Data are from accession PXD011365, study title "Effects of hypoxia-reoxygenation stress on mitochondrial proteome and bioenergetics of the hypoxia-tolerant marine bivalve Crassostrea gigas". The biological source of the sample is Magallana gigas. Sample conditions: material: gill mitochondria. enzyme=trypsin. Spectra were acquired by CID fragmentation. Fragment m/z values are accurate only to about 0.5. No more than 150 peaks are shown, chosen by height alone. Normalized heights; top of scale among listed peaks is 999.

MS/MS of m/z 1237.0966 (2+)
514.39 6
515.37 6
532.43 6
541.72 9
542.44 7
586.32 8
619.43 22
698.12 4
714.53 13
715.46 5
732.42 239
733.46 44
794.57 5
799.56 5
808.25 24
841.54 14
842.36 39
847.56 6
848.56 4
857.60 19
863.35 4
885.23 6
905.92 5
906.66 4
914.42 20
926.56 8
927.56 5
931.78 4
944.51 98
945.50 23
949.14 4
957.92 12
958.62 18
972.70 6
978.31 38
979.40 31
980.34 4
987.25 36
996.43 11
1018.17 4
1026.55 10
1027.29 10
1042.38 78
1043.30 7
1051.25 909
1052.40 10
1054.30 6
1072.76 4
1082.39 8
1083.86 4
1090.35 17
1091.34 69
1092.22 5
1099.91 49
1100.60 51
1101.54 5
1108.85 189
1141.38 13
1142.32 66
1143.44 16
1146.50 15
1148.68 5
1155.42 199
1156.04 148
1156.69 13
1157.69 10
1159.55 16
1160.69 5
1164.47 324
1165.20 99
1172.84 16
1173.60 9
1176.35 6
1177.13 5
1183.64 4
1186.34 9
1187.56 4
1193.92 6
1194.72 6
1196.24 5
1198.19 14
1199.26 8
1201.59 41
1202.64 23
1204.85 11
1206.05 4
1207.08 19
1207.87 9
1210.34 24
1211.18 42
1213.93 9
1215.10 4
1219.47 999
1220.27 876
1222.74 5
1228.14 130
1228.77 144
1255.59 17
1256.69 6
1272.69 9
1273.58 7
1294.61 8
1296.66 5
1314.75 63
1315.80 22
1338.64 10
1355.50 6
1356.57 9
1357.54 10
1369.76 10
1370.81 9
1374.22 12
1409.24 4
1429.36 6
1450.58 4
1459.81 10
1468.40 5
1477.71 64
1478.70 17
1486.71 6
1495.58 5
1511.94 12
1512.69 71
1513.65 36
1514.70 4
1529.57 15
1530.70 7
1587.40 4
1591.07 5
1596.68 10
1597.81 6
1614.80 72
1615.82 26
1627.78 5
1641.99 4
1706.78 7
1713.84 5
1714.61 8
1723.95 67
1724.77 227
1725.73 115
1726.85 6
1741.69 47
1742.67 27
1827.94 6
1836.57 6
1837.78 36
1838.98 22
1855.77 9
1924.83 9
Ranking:
  QEDWSNVHYLTRPDLSQQEK, 99%
Modified residues: none; Calculated mass: 2472.1670 Da; Intensity explained: 45%; Measured neutral mass: 2472.179 Da; Stretches of unproven order: Q1-E2, W4-V7, P13-D14, S16-K20
Assigned peaks: 1051.25 -> y17++, 1164.47 -> b19++ or y19-H2O++, 732.42 -> y6, 1724.77 -> b14-NH3, 1108.85 -> y18++, 1228.14 -> prec-H2O++, 1725.73 -> b14-NH3 13C, 944.51 -> y8, 1614.80 -> y13, 1512.69 -> b12-NH3, 1723.95 -> b14-H2O, 1477.71 -> y12, 1314.75 -> y11, 1100.60 -> y9, 1741.69 -> b14, 733.46 -> y6 13C, 1201.59 -> y10, 842.36 -> b7-NH3, 978.31 -> b8-H2O, 1513.65 -> b12-NH3 13C, 1837.78 -> b15-NH3, 1742.67 -> b14 13C, 1615.82 -> y13 13C, 945.50 -> y8 13C, 1202.64 -> y10 13C, 1315.80 -> y11 13C, 619.43 -> y5, 1478.70 -> y12 13C, 1101.54 -> y9 13C